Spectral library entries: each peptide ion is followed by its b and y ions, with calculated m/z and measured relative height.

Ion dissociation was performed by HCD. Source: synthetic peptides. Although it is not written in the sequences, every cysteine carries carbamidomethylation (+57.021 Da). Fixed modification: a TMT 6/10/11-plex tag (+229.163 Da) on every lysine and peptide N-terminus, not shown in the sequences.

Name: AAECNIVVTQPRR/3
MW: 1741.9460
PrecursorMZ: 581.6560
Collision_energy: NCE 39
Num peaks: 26
175.12 84 y1
214.64 9 y3++
278.67 4 y4++
301.21 19 b1
329.19 11 y5++
331.22 1 y2
372.24 43 b2
378.73 13 y6++
428.27 32 y3
484.80 4 y8++
501.29 92 b3
541.83 2 y9++
556.33 7 y4
621.84 6 y10++
657.38 21 y5
661.32 40 b4
686.36 2 y11++
721.88 5 y12++
756.45 23 y6
775.36 100 b5
784.92 7 b12++
855.52 14 y7
888.44 25 b6
968.60 1 y8
987.51 7 b7
1086.58 2 b8

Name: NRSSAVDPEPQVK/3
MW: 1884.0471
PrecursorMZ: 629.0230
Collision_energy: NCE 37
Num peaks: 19
250.66 1 b2++
350.73 14 y4++
373.21 2 b5++
376.28 17 y1
422.75 4 b6++
475.34 14 y2
480.26 100 b7++
528.79 5 b8++
593.31 15 b9++
603.40 5 y3
641.83 1 b10++
700.46 31 y4
705.86 2 b11++
745.42 2 b5
829.50 1 y5
844.48 2 b6
926.55 14 y6
959.51 12 b7
1185.61 3 b9

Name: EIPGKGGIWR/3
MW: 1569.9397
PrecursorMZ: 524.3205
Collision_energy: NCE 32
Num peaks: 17
175.12 45 y1
359.21 31 b1
361.20 2 y2
472.30 32 b2
473.30 6 y6++
492.32 8 b5++
501.81 2 y7++
520.83 8 b6++
531.30 3 y4
549.34 33 b7++
550.33 75 y8++
588.33 5 y5
605.88 100 b8++
606.87 48 y9++
626.37 3 b4
698.92 49 b9++
1099.66 5 y8

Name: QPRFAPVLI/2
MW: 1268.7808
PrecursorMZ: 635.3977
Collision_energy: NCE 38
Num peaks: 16
132.10 9 y1
245.19 34 y2
358.23 43 b1
379.73 8 b4++
415.25 23 b5++
441.31 7 y4
463.77 56 b6++
513.31 100 b7++
569.85 72 b8++
611.38 4 b3
758.45 1 b4
829.49 9 b5
912.57 28 y8
926.54 1 b6
1025.61 27 b7
1138.69 5 b8

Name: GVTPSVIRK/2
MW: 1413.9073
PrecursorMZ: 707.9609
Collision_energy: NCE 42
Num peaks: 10
287.19 40 b1
376.28 100 y1
386.26 55 b2
487.31 38 b3
532.38 13 y2
671.39 8 b5
770.46 20 b6
883.55 9 b7
928.61 35 y6
1029.66 29 y7

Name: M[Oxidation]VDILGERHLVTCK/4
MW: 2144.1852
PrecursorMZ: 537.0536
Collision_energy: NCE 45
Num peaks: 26
268.66 8 y2++
319.18 4 y3++
376.28 88 y1
377.21 48 b1
476.27 26 b2
493.79 2 y6++
536.31 80 y2
537.30 22 b12+++
571.84 7 y7++
580.32 41 b8++
591.30 100 b3
636.36 7 y8++
637.35 95 y3
648.85 13 b9++
664.87 32 y9++
704.39 25 b4
705.39 12 b10++
721.41 16 y10++
736.42 23 y4
777.95 1 y11++
817.47 4 b5
849.51 10 y5
874.49 2 b6
986.57 7 y6
1003.53 4 b7
1159.63 2 b8

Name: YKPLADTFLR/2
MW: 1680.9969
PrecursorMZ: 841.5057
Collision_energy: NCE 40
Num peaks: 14
175.12 70 y1
288.20 9 y2
393.23 28 b1
435.27 9 y3
516.34 7 b5++
536.32 100 y4
573.85 54 b6++
624.37 13 b7++
651.35 4 y5
750.49 27 b2
960.63 4 b4
1031.67 4 b5
1146.69 12 b6
1247.74 3 b7

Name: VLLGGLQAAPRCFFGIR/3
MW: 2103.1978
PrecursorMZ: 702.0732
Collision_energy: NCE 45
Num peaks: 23
173.12 5 y3++
175.12 87 y1
288.20 5 y2
329.24 63 b1
345.22 6 y3
442.32 58 b2
492.29 8 y4
526.78 6 y8++
555.41 22 b3
612.43 25 b4
639.36 11 y5
653.41 3 b11++
669.45 100 b5
775.41 6 y14++
782.53 26 b6
799.39 13 y6
831.95 6 y15++
888.49 5 y16++
909.01 2 b15++
910.59 9 b7
965.55 2 b16++
981.63 4 b8
1052.67 2 b9

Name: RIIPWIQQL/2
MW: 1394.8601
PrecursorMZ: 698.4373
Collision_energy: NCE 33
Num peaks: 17
132.10 5 y1
260.16 18 y2
355.25 6 b4++
386.27 6 b1
388.22 11 y3
448.29 29 b5++
499.36 8 b2
501.30 3 y4
504.83 44 b6++
568.86 100 b7++
612.44 47 b3
632.89 79 b8++
709.49 3 b4
784.44 20 y6
895.57 24 b5
1008.66 38 b6
1136.71 33 b7

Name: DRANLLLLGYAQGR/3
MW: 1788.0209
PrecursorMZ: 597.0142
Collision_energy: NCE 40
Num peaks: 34
175.12 27 y1
232.14 8 y2
251.15 11 b2++
286.67 1 b3++
343.69 30 b4++
345.20 7 b1
360.20 8 y3
400.23 34 b5++
431.24 18 y4
456.78 69 b6++
501.30 2 b2
513.32 46 b7++
569.86 17 b8++
572.34 2 b3
594.30 15 y5
598.37 47 b9++
651.32 100 y6
679.90 9 b10++
686.38 9 b4
715.42 5 b11++
722.92 9 y13++
764.40 72 y7
779.45 2 b12++
799.46 20 b5
807.96 4 b13++
877.49 50 y8
912.55 24 b6
990.57 17 y9
1025.63 13 b7
1103.66 4 y10
1138.71 2 b8
1195.74 11 b9
1217.70 3 y11
1288.74 4 y12

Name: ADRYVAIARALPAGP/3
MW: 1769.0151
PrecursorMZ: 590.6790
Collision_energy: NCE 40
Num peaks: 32
116.07 68 y1
173.09 100 y2
244.13 11 y3
286.67 41 b3++
301.21 6 b1
341.18 31 y4
368.20 6 b4++
416.23 37 b2
417.74 6 b5++
433.27 9 y9++
453.26 8 b6++
454.27 4 y5
509.80 13 b7++
545.32 12 b8++
572.34 3 b3
623.37 13 b9++
658.89 6 b10++
677.90 20 y13++
681.40 2 y7
715.43 3 b11++
735.41 3 y14++
752.44 9 y8
763.95 5 b12++
799.47 9 b13++
827.98 7 b14++
865.53 8 y9
905.50 2 b6
936.56 13 y10
1018.59 1 b7
1035.63 7 y11
1089.63 2 b8
1198.69 9 y12

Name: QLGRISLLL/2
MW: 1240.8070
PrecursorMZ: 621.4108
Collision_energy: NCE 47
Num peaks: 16
132.10 10 y1
245.19 20 y2
342.72 42 b4++
358.23 100 b1
399.26 7 b5++
442.78 24 b6++
471.31 58 b2
499.32 14 b7++
528.33 36 b3
555.86 3 b8++
684.44 6 b4
714.49 2 y6
771.51 15 y7
797.52 2 b5
884.59 11 y8
997.64 2 b7